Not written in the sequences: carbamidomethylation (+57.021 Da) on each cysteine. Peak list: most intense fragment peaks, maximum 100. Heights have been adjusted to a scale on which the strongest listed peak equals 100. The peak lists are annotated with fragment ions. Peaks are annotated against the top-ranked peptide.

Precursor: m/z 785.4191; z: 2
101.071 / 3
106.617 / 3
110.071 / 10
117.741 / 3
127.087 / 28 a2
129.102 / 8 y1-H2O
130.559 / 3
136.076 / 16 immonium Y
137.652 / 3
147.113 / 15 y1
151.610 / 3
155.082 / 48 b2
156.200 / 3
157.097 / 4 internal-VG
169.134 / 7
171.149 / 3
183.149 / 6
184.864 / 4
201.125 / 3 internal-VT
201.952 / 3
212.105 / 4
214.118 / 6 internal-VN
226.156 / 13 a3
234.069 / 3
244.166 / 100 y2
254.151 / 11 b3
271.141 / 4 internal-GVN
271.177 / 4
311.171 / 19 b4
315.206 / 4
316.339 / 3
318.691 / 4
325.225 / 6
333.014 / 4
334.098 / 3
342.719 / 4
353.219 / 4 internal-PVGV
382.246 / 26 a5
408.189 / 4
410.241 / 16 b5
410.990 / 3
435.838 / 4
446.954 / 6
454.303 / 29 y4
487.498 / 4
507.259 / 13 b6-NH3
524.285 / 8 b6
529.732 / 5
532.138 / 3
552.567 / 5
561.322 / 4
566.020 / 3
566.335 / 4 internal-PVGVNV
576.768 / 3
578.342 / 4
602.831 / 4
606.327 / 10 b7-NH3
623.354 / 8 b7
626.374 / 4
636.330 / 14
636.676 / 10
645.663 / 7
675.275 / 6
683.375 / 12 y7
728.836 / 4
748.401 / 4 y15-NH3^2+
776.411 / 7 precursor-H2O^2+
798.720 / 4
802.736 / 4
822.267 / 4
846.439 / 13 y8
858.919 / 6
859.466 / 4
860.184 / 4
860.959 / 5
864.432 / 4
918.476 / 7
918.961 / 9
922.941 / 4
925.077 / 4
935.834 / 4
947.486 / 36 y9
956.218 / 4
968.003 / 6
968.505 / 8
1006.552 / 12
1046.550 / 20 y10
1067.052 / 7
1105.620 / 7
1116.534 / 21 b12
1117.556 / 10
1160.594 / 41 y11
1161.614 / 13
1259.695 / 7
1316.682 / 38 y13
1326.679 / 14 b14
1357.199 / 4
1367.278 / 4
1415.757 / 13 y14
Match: GPVGVNVTYGGDPIPK (firm)
PTMs: none; Molecular formula: C71H112N18O22; Calculated monoisotopic mass: 1568.8199 Da; Cleavages seen: 11 of 15; From protein: Filamin-A (FLNA, P21333); Observed mass: 1568.824 Da

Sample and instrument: In terms of species, the sample is from Homo sapiens. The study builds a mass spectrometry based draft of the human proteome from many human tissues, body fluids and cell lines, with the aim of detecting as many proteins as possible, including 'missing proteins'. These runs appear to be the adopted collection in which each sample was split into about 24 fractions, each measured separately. Tandem mass spectra were obtained by HCD.